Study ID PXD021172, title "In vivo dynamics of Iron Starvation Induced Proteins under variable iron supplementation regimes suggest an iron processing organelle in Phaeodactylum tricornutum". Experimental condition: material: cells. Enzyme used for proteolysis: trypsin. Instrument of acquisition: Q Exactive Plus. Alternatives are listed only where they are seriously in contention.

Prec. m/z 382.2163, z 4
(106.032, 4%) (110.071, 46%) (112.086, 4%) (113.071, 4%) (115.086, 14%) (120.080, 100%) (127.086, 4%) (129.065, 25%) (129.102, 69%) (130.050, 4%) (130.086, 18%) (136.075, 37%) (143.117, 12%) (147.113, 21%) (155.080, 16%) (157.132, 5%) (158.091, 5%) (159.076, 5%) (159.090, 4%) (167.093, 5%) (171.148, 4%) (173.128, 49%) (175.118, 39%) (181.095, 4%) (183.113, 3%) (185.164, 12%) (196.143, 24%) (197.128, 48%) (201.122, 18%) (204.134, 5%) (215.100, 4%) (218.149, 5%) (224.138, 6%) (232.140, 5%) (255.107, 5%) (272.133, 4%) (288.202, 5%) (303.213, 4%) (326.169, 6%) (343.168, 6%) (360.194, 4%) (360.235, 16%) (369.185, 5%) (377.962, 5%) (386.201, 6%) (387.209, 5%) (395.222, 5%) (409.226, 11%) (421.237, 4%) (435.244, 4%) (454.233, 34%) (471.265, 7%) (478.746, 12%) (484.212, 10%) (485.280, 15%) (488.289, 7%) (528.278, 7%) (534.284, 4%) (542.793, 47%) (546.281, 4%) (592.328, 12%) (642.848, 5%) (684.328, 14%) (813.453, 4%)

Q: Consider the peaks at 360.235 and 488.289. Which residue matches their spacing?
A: A gap of 128.054 fits glutamine (Q), residue mass 128.059.

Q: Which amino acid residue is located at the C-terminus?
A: Lysine, symbol K.

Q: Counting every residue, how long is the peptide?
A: The peptide is 13 residues long.

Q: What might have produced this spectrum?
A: QITVDRPDLQGRK [high, 99%]

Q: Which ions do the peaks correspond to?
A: imm. R-NH3 112.09, y1-H2O 129.10, y1-NH3 130.09, y1 147.11, b2-H2O 224.14, y2 303.21, b3-NH3 326.17, y3 360.24, internal-DRP 369.19, parent-NH3^4 377.96, y10^3 395.22, b8-H2O^2 454.23, y4-NH3 471.27, internal-DRPD 484.21, y8^2 485.28, y4 488.29, y9-NH3^2 534.28, y9^2 542.79, y10^2 592.33, y11^2 642.85, y7 813.45